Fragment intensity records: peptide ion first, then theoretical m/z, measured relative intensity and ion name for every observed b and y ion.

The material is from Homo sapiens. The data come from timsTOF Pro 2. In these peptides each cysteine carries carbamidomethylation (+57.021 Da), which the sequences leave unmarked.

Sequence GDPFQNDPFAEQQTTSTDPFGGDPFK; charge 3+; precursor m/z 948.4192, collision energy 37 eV
270.11; 28 "b3"
391.23; 43 "y3"
417.18; 40 "b4"
432.72; 100 "y8++"
490.23; 56 "y9++"
545.24; 51 "b5"
563.28; 74 "y5"
584.27; 65 "y11++"
620.30; 16 "y6"
634.79; 75 "y12++"
659.28; 46 "b6"
685.32; 59 "y13++"
749.35; 70 "y14++"
767.37; 20 "y7"
774.31; 58 "b7"
813.38; 40 "y15++"
864.43; 75 "y8"
871.36; 44 "b8"
877.90; 64 "y16++"
913.42; 52 "y17++"
979.45; 50 "y9"
986.95; 62 "y18++"
1018.43; 17 "b9"
1035.48; 42 "y19++"
1080.50; 19 "y10"
1089.46; 8 "b10"
1092.99; 37 "y20++"
1150.01; 9 "y21++"
1167.53; 9 "y11"
1214.04; 33 "y22++"
1218.51; 54 "b11"
1268.58; 27 "y12"
1346.56; 29 "b12"
1369.63; 24 "y13"
1474.62; 16 "b13"
1497.69; 19 "y14"

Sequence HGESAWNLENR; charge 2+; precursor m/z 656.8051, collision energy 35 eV
289.16; 27 "y2"
324.13; 56 "b3"
411.16; 48 "b4"
418.20; 38 "y3"
482.20; 51 "b5"
531.29; 13 "y4"
645.33; 27 "y5"
668.28; 43 "b6"
782.32; 29 "b7"
831.41; 75 "y6"
895.41; 19 "b8"
902.45; 42 "y7"
989.48; 50 "y8"
1024.45; 20 "b9"
1118.52; 59 "y9"
1138.49; 18 "b10"
1175.54; 100 "y10"

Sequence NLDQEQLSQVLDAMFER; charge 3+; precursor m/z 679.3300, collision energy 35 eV
582.27; 95 "y4"
600.26; 100 "b5"
653.31; 38 "y5"
728.32; 98 "b6"
768.33; 87 "y6"
783.39; 57 "y13++"
841.41; 46 "b7"
881.42; 41 "y7"
980.49; 75 "y8"
1056.50; 98 "b9"
1108.55; 71 "y9"
1155.56; 41 "b10"
1195.58; 33 "y10"

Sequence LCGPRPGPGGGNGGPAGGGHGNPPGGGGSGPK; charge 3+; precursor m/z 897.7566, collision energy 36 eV
645.30; 100 "y16++"
680.82; 49 "y17++"
681.35; 94 "b6"
738.37; 31 "b7"
786.37; 92 "y20++"
810.41; 67 "y10"
892.45; 79 "b9"
949.47; 44 "b10"
1232.58; 99 "y15"

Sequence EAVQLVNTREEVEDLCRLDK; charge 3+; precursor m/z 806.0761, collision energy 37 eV
201.09; 82 "b2"
262.14; 75 "y2"
428.21; 70 "b4"
541.30; 71 "b5"
574.29; 87 "y9++"
640.37; 68 "b6"
691.36; 57 "y5"
781.39; 47 "y12++"
804.44; 53 "y6"
888.93; 65 "y14++"
919.47; 57 "y7"
938.47; 14 "y15++"
995.01; 71 "y16++"
1048.51; 23 "y8"
1059.04; 84 "y17++"
1078.04; 46 "b18++"
1108.57; 100 "y18++"
1135.56; 89 "b19++"